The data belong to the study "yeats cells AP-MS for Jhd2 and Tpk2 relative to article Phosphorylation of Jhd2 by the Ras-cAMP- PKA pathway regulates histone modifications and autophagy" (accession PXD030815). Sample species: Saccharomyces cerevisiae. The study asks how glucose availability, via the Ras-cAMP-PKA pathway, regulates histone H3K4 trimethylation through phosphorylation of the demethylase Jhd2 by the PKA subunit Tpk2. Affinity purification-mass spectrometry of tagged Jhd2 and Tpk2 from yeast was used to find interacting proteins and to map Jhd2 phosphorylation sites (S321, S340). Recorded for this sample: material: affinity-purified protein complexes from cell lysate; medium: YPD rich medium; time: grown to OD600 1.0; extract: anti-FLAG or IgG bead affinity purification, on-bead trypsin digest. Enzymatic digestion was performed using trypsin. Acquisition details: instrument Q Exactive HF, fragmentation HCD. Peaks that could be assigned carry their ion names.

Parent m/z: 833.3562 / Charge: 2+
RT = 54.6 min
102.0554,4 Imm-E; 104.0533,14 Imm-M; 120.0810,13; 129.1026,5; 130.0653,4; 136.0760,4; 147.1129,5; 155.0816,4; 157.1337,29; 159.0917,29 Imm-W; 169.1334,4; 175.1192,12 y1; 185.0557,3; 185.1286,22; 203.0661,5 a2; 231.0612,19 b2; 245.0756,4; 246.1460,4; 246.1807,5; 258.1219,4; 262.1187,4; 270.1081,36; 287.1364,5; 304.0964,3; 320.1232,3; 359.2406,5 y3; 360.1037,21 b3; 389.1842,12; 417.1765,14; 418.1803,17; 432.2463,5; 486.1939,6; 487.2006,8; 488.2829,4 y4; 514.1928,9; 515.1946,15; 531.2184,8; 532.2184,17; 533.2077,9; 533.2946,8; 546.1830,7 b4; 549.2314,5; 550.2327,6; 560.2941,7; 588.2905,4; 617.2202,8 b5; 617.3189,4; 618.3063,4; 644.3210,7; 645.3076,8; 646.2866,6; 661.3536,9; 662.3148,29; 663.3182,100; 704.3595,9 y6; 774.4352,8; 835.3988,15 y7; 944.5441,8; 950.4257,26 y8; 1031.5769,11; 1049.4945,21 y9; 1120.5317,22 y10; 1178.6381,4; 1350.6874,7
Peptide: DDEWAVDMSEEAIR (0.99)
Modifications: none
Molecular formula: C69H104N18O28S
Monoisotopic mass: 1664.6988 Da
Intensity explained: 30%
Bond coverage: 10 of 13
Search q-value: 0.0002
Taxon: Saccharomyces cerevisiae
Observed mass: 1664.698 Da
Stretches of unproven order: S9-E10, A12-I13